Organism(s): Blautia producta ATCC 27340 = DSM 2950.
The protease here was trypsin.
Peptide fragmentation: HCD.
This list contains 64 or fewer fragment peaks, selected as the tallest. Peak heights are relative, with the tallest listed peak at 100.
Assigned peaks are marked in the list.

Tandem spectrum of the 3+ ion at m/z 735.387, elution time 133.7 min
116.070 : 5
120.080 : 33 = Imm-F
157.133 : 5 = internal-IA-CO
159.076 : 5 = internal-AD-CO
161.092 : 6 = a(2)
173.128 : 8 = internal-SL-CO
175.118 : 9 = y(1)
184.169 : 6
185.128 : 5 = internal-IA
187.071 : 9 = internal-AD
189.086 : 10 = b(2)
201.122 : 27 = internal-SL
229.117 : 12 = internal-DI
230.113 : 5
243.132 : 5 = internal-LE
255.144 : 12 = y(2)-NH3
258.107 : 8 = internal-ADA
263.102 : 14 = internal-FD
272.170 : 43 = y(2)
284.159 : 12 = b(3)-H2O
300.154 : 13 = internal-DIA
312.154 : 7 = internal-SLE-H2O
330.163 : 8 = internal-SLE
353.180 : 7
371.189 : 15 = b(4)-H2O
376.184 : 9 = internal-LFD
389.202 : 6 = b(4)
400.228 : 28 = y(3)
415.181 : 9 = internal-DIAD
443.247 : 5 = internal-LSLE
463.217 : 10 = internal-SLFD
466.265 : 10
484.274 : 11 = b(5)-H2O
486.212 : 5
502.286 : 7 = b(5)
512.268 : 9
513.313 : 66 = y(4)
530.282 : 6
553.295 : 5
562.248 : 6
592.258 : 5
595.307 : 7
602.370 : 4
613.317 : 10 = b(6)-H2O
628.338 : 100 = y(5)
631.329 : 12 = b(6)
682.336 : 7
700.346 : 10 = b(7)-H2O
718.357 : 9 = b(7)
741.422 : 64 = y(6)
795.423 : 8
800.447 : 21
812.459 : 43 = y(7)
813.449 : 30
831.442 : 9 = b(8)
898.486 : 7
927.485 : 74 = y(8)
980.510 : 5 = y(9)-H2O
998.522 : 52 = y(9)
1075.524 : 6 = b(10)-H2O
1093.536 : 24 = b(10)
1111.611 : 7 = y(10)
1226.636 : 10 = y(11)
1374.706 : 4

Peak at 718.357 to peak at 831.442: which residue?
Between the peaks lies a gap of 113.085, matching leucine or isoleucine (L/I), for which the residue mass is 113.084.

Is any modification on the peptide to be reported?
None to report.

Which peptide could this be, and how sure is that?
TSLSLESLFDIADALDIQPR
Estimated confidence: almost certain
Could also be: none